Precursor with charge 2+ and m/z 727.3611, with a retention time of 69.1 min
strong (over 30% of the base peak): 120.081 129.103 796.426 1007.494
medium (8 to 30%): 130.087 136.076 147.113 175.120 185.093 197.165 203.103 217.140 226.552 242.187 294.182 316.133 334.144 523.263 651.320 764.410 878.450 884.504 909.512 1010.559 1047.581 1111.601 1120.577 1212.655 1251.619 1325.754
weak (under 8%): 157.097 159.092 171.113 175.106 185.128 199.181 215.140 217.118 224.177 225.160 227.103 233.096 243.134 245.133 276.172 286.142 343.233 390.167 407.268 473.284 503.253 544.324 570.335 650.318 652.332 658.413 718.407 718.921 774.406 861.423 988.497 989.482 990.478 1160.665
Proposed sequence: TTMIENLQSNFR
Match probability: 0.99
Modifications: none | Precursor error: +3.1 ppm | Matched intensity: 36% | Cleavages seen: 8 of 11 | Source protein: Diguanylate cyclase (GGDEF) domain-containing protein (Ferpe_0784, H9UBK8) | Measured neutral mass: 1452.708 Da | Order not fixed by the main ion series: S9-F11
Peak labels: y1 = 175.120; y4 = 523.263; y5 = 651.320; y6 = 764.410; y7 = 878.450; y8 = 1007.494; y9 = 1120.577; y10 = 1251.619; b2 = 203.103; b3 = 334.144; y7-NH3 = 861.423; y8-H2O = 989.482; b2-H2O = 185.093; b3-H2O = 316.133; a2 = 175.106; Imm-F = 120.081

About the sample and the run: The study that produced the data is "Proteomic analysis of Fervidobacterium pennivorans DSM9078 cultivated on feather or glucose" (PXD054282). The biological material was derived from Fervidobacterium pennivorans DSM 9078. The sample: strain: DSM 9078; genome: CP003260. Cleaved with trypsin. Data were collected on Orbitrap Exploris 480.